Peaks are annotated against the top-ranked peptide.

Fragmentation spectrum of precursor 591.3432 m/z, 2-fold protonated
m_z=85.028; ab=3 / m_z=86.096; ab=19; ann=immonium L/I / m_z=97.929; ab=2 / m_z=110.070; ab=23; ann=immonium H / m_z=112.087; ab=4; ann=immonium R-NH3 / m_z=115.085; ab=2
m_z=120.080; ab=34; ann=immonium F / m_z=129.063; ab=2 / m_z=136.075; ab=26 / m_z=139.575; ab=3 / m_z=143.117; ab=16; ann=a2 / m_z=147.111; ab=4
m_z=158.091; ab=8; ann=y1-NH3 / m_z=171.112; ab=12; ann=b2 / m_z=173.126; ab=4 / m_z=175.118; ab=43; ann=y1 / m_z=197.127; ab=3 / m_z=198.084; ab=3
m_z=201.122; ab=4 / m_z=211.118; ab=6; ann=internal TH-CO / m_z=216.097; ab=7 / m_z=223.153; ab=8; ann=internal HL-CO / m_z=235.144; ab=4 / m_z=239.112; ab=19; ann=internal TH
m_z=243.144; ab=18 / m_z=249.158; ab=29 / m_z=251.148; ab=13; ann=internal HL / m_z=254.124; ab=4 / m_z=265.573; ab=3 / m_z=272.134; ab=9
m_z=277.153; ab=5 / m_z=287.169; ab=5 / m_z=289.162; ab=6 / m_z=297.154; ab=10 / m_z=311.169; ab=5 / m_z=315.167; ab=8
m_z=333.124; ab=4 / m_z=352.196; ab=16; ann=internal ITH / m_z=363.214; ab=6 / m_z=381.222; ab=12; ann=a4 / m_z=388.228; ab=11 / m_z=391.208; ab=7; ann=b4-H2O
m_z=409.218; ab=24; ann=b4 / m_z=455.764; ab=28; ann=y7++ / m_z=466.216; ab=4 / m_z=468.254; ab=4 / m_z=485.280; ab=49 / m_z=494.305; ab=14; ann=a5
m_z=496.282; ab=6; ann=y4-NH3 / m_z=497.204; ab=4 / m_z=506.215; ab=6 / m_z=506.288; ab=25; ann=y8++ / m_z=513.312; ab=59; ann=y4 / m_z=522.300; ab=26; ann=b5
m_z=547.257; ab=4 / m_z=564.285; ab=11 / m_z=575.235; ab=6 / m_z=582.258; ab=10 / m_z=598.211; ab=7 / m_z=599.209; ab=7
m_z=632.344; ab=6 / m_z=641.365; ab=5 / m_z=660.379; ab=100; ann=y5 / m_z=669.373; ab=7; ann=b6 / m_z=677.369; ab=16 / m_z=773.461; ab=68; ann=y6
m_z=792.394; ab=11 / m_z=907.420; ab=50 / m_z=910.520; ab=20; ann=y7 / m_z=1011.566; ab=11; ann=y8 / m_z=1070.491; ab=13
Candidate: GITHLFPIQR
Confidence in the match: firm
Modified residues: none
Elemental formula: C55H88N16O13
Calculated mass: 1180.6717 Da
Bonds covered: 6 of 9
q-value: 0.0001
Another precursor seems to contribute: LYDDLNAGFR, charge 2, m/z 592.29; its peaks: b2 277.153, y5 564.285, y6 677.369, y7 792.394, y8 907.420, y9 1070.491

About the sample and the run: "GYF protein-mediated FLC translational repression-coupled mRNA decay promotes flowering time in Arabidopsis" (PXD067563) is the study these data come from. Sample from Arabidopsis thaliana. The sample: material: seedlings; time: 1 week old; genotype: wild type; treatment: GFP-Trap pull-down; extract: GFP-Trap immunoprecipitate, on-bead digest. Digest: trypsin. For these measurements the instrument was Orbitrap Eclipse and fragmentation was done by HCD.